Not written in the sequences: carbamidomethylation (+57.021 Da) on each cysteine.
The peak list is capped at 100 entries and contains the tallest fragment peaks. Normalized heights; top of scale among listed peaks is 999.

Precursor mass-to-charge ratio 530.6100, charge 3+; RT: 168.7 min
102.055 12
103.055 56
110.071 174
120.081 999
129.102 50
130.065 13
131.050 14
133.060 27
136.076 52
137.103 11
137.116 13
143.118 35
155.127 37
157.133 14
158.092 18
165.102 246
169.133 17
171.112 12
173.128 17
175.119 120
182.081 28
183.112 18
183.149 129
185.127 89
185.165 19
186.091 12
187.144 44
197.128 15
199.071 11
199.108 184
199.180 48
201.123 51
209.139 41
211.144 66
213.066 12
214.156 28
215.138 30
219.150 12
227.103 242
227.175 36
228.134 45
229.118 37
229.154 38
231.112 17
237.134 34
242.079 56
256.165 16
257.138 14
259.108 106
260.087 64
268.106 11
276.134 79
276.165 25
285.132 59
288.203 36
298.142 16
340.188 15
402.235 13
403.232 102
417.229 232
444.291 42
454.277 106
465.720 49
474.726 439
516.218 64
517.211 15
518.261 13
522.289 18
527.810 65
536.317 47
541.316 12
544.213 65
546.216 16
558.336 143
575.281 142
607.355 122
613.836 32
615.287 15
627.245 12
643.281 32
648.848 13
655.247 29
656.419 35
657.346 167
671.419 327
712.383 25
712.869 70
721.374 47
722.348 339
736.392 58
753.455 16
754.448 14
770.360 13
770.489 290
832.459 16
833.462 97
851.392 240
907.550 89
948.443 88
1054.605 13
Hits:
- FQSGDFHVINGVLR picked at isotope +1 (90%)
Calculated mass: 1587.8158 Da | Cleavages seen: 11 of 13 | Protein: Exportin-2 (CSE1L, P55060) | Residues: 138-151 | Neutral mass: 1588.808 Da (M+1 peak) | Residues the ladder does not order: G4-D5, G11-V12
Matched peaks: {"175.12": "y1 +R", "288.20": "y2 +L", "444.29": "y4 +GV", "558.34": "y5 +N", "671.42": "y6 +I", "770.49": "y7 +V", "907.55": "y8 +H", "454.28": "y8(2+)", "1054.61": "y9 +F", "527.81": "y9(2+)", "613.84": "y11(2+) +GD", "657.35": "y12(2+) +S", "721.37": "y13(2+) +Q", "276.13": "b2 +FQ", "158.09": "y1-17", "541.32": "y5-17", "753.46": "y7-17", "712.38": "y13-18(2+)", "712.87": "y13-17(2+)", "259.11": "b2-17", "209.14": "int HV-28", "228.13": "int IN", "237.13": "int HV", "257.14": "int FH-28", "260.09": "int SGD", "285.13": "int FH", "110.07": "imm H", "120.08": "imm F"}

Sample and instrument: The sample was prepared from Homo sapiens. Conditions of this sample: material: formalin-fixed paraffin-embedded tumor tissue; clinical group: diffuse large B-cell lymphoma; mixed: patient tumor and super-SILAC cell line standard; extract: tryptic peptides, strong anion exchange fractionation. Proteins were subjected to digestion with trypsin. Ion dissociation was performed by HCD.